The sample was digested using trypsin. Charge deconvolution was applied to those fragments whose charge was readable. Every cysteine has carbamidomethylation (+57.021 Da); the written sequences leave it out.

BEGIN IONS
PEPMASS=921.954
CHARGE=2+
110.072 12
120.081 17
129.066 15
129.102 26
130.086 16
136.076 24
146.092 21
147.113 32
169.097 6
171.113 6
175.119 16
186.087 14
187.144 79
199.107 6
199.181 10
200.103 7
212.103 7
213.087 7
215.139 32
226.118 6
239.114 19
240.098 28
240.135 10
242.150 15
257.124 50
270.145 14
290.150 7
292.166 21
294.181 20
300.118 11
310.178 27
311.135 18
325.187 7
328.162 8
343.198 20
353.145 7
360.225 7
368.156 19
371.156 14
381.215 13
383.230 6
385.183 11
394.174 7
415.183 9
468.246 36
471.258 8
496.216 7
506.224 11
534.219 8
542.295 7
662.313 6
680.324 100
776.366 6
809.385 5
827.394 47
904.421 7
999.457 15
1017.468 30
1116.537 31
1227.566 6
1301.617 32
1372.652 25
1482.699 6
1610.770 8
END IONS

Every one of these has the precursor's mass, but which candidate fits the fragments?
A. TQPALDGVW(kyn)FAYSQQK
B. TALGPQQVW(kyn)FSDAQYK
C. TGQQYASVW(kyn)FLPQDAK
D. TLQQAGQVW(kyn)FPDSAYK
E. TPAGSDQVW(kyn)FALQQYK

Best fit: D
For the b and y ions, the match counts are 1 for A, 3 for B, 1 for C, 14 for D and 4 for E.

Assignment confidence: strong
Assignments:
immonium F	120.081
internal-AG	129.066
y1-H2O	129.102
y1-NH3	130.086
immonium Y	136.076
y1	147.113
internal-GQ	186.087
a2	187.144
internal-QA	200.103
internal-PD	213.087
b2	215.139
internal-LQ	242.150
internal-QQ	257.124
internal-VW(kyn)	290.150
y2-H2O	292.166
internal-PDS	300.118
y2	310.178
b3-H2O	325.187
internal-QQA	328.162
b3	343.198
internal-PDSA	371.156
y3	381.215
internal-QQAG	385.183
y4	468.246
b4	471.258
internal-PDSAY	534.219
b5	542.295
y6-H2O	662.313
y6	680.324
y7-H2O	809.385
y7	827.394
y8-H2O	999.457
y8	1017.468
y9	1116.537
y10-NH3	1227.566
y11	1301.617
y12	1372.652
y13-H2O	1482.699
y14-H2O	1610.770